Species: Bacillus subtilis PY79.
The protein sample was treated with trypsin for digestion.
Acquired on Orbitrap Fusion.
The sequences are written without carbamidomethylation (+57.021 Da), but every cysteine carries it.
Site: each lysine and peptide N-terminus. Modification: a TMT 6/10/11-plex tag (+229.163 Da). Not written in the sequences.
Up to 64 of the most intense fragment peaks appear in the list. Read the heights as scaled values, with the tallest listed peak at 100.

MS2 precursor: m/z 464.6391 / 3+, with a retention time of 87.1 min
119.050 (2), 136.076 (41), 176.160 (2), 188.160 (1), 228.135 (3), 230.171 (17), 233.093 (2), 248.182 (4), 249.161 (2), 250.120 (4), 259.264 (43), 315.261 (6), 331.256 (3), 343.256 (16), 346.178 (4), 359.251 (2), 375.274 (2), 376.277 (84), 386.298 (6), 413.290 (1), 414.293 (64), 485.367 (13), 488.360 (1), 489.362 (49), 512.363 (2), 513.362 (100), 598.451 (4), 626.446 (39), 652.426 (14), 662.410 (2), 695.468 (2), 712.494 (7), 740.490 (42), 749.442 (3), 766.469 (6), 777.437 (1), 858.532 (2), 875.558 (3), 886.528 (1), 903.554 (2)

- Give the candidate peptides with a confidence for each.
  LAVLNYLK
Match confidence: very high

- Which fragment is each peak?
  136.08 is imm(Y), 228.14 is internal-LN, 230.17 is tag ion, 315.26 is a1, 343.26 is b1, 359.25 is y1-17, 376.28 is y1, 386.30 is a2, 414.29 is b2, 485.37 is a3, 489.36 is y2, 513.36 is b3, 598.45 is a4, 626.45 is b4, 652.43 is y3, 712.49 is a5, 740.49 is b5, 749.44 is y4-17, 766.47 is y4, 875.56 is a6, 886.53 is b6-17, 903.55 is b6